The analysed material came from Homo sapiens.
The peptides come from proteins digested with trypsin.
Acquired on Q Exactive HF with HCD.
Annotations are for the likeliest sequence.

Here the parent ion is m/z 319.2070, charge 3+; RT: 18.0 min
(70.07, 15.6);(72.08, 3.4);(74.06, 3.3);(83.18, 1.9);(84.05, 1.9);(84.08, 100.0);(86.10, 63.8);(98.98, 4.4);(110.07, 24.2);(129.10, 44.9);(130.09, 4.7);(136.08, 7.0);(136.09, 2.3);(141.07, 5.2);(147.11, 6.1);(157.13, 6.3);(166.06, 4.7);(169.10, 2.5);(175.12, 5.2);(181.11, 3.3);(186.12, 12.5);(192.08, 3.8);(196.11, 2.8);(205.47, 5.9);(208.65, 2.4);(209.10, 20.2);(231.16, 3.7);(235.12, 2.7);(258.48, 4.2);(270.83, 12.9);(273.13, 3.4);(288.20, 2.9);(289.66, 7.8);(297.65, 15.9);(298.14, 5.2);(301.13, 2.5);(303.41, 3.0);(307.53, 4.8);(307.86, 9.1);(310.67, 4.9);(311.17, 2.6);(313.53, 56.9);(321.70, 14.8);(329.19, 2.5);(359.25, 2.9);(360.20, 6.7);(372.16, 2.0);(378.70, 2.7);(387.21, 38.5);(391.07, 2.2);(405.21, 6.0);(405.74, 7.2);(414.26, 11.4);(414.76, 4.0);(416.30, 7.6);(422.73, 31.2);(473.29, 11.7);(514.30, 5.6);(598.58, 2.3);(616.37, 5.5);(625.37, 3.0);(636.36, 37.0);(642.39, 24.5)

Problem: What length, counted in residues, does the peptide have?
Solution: 8 residues in total.

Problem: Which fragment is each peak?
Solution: 147.11 y1; 74.06 y1 2+; 416.30 y3; 208.65 y3 2+; 642.39 y5; 321.70 y5 2+; 414.26 y7 2+; 186.12 b2; 129.10 y1-H2O; 130.09 y1-NH3; 625.37 y5-NH3; 405.74 y7-NH3 2+; 169.10 b2-NH3; 313.53 parent-NH3 3+; 70.07 immonium P; 84.05 immonium E-H2O; 84.08 immonium K-NH3; 86.10 immonium L/I

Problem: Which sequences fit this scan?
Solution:
1. KGKPELRK, probability 90%

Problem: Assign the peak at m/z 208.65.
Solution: The signal at m/z 208.65 corresponds to y3 2+, namely the last 3 residues (LRK), charge 2+.

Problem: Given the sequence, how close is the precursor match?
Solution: The calculated m/z equals 319.2064; accordingly, the error equals +1.8 ppm.